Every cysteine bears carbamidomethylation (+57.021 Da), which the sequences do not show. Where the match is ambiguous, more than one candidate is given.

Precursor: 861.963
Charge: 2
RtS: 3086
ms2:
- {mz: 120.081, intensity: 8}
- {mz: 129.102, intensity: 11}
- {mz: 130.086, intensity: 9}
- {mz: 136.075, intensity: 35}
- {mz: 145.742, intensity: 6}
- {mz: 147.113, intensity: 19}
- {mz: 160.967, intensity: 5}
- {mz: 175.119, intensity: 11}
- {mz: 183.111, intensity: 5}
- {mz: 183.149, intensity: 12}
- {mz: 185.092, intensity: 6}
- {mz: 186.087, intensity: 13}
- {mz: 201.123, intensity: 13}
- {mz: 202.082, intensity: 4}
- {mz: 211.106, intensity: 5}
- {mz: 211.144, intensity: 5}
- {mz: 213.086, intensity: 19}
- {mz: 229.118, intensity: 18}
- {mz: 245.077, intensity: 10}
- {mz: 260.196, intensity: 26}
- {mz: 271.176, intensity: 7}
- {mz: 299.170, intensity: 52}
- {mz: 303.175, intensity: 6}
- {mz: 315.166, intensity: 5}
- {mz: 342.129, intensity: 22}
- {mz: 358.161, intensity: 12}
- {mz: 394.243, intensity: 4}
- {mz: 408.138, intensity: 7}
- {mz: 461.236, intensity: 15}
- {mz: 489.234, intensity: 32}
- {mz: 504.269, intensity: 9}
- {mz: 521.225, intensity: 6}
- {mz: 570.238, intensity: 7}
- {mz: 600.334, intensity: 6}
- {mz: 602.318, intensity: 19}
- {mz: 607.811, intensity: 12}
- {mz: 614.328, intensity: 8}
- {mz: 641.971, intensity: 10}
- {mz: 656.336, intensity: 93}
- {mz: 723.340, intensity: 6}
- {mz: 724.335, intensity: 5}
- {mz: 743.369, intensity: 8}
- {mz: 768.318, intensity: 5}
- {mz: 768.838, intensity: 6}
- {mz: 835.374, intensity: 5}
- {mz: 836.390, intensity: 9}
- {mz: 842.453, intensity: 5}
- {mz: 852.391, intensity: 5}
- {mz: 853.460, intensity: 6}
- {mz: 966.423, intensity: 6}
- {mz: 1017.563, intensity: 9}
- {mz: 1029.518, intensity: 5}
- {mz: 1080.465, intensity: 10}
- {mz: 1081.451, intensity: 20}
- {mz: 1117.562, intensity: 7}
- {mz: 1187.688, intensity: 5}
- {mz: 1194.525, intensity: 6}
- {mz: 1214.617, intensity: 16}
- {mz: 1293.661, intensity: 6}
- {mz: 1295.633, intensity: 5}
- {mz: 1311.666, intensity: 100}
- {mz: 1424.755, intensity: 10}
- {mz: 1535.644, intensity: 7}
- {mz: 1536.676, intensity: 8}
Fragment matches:
175.119: y1 +R
1117.562: y9
1214.617: y10 +P
607.811: y10++
1311.666: y11 +P
656.336: y11++
1424.755: y12 +I
186.087: b2 +QG
299.170: b3 +I
1293.661: y11-H2O
394.243: b4-H2O
271.176: a3
Call: QGIIPPGLTENELWR (prob. 0.90)
Mods: none
Molecular formula: C78H123N21O23
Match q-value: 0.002
Stretches of unproven order: Q1-G2, G7-W14

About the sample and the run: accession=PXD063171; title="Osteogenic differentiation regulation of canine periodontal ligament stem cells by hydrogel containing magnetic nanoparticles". The sample was prepared from Canis lupus lupus. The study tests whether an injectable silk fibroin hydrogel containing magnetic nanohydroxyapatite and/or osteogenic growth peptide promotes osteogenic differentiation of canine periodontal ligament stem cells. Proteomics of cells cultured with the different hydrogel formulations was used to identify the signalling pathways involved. The sample: material: periodontal ligament stem cells. Digestion of the proteins employed trypsin. Instrument = Q Exactive.